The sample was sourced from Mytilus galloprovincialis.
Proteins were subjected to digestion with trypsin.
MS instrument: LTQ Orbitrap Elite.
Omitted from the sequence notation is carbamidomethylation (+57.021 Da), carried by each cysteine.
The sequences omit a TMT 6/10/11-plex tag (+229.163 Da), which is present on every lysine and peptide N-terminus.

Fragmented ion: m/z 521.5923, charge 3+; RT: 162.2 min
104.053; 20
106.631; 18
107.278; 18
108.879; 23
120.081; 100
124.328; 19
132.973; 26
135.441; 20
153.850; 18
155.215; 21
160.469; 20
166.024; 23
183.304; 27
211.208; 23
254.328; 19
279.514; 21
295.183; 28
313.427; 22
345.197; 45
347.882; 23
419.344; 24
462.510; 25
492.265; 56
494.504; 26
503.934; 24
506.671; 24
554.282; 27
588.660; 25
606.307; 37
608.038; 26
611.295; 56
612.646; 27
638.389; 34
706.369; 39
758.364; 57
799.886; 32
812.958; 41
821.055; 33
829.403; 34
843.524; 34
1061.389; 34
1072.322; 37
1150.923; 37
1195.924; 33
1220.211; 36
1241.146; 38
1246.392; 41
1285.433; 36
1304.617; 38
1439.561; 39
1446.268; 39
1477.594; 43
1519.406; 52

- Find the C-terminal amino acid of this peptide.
  R (arginine).

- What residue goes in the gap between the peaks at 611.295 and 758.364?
  The difference is 147.069, which corresponds to phenylalanine (F), residue mass 147.068.

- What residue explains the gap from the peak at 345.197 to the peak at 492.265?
  Subtraction gives 147.068, which matches the residue mass of phenylalanine (F) (147.068).

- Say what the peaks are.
  Imm-M = 104.053; Imm-F = 120.081; b1 = 345.197; b2 = 492.265; b3 = 606.307; y5 = 611.295; y6 = 758.364; y7 = 829.403

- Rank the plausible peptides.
  DFNQAFGFMTR
Match confidence: 99%
Other possibilities: none found

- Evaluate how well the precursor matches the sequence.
  A theoretical m/z of 521.5923 puts the error at 0.0 ppm.

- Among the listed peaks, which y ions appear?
  y5, y6 and y7.